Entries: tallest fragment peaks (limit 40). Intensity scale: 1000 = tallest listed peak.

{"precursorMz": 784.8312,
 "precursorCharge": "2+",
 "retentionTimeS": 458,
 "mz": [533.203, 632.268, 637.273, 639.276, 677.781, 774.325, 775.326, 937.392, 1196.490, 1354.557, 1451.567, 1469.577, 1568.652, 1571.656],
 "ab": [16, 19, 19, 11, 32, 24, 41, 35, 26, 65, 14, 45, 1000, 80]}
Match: VDSAC(+57.02)VYHNC(+57.02)STR
Conf.: firm, 99%
Modifications: carbamidomethylation on C5 and carbamidomethylation on C10 | Chemical formula: C62H97N21O23S2 | Precursor error: -1.9 ppm | Share of listed intensity explained: 91% | Cleavages seen: 7 of 12 | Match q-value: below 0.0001 | Protein's organism: Akkermansia muciniphila | Order not shown by the fragments: S3-A4, N9-R13
Matched peaks:
- b5+, 533.203
- b6+, 632.268
- y5+, 637.273
- y11++, 677.781
- y6+, 774.325
- y7+, 937.392
- y9+, 1196.490
- y11+, 1354.557
- y12-H2O+, 1451.567
- y12+, 1469.577
- parent+, 1568.652

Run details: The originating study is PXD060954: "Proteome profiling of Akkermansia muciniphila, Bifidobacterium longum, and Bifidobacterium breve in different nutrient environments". Organism(s): Akkermansia muciniphila ATCC BAA-835. Conditions of this sample: strain: ATCC BAA-835; treatment: monoculture; medium: BHI base medium; material: cell pellet; time: 24 h. Peptides were generated by digestion with trypsin. Analysis was carried out on timsTOF Pro.